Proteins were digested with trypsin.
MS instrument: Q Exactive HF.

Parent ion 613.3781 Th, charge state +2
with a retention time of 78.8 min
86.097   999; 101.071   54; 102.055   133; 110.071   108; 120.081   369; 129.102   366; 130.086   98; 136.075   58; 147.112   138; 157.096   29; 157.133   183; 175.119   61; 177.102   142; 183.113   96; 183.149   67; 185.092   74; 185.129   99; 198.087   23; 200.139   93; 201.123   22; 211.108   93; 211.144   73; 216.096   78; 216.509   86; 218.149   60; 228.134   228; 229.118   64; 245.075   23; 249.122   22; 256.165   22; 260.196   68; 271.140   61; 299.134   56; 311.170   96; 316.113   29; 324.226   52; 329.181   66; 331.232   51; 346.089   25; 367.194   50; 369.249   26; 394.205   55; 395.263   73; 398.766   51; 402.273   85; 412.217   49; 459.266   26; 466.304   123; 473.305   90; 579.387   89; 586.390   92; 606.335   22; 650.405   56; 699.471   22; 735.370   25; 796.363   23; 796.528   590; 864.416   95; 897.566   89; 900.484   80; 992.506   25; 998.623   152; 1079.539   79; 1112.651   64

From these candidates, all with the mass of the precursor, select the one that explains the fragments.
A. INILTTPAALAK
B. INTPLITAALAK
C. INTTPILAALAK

INTTPILAALAK, listed as C.

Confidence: 0.99
Identified fragments:
| m/z | ion |
|---|---|
| 86.10 | immonium L/I |
| 796.53 | y8 |
| 129.10 | y1-H2O |
| 228.13 | b2 |
| 998.62 | y10 |
| 147.11 | y1 |
| 130.09 | y1-NH3 |
| 311.17 | b3-H2O |
| 211.11 | b2-NH3 |
| 200.14 | a2 |
| 586.39 | y6 |
| 473.31 | y5 |
| 579.39 | internal PILAAL |
| 897.57 | y9 |
| 402.27 | y4 |
| 216.10 | internal NT |
| 395.26 | internal PILA |
| 211.14 | internal PI |
| 183.15 | internal PI-CO |
| 329.18 | b3 |
| 1112.65 | y11 |
| 218.15 | y2 |
| 324.23 | internal PIL |
| 398.77 | y8^2 |
| 331.23 | y3 |
| 412.22 | b4-H2O |
| 369.25 | internal ILAA |
| 198.09 | internal NT-H2O |
| 699.47 | y7 |
| 256.17 | internal LAA |
| 201.12 | y2-NH3 |
Looks chimeric with: AIIDEAFSKEEFAAAAR, 3+, precursor 613.65. Ions: y1 175.12, b2 185.13, y5 459.27, y6 606.34, y7 735.37, y8 864.42, y9 992.51, y10 1079.54